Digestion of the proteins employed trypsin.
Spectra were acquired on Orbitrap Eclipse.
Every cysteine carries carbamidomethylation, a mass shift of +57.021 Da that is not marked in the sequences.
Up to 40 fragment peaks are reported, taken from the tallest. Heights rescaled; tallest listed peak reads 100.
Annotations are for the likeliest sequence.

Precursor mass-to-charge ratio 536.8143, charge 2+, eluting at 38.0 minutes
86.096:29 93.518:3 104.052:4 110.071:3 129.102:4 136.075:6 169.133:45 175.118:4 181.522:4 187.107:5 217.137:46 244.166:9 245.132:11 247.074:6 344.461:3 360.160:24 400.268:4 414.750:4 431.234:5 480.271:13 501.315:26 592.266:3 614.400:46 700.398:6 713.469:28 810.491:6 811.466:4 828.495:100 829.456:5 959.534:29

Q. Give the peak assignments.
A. y(2) +PK (244.17) | y(3) +R (400.27) | y(4) +T (501.32) | y(5) +L (614.40) | y(6) +V (713.47) | y(7) +D (828.50) | y(7)^2 (414.75) | y(8) +M (959.53) | y(8)^2 (480.27) | b(2) +LM (245.13) | b(3) +D (360.16) | b(7) (829.46) | y(1)-H2O (129.10) | y(7)-H2O (810.49) | y(7)-NH3 (811.47) | a(2) (217.14) | int(MD) (247.07) | immonium L/I (86.10) | immonium M (104.05)

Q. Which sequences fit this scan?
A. LMDVLTRPK (very high)

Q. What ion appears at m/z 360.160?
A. Assignment for m/z 360.160: b(3), i.e. the first 3 residues (LMD), charge 1+.

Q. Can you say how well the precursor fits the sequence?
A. The calculated m/z is 536.8128, so the error is +2.8 ppm.

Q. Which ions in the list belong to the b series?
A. b2, b3 and b7.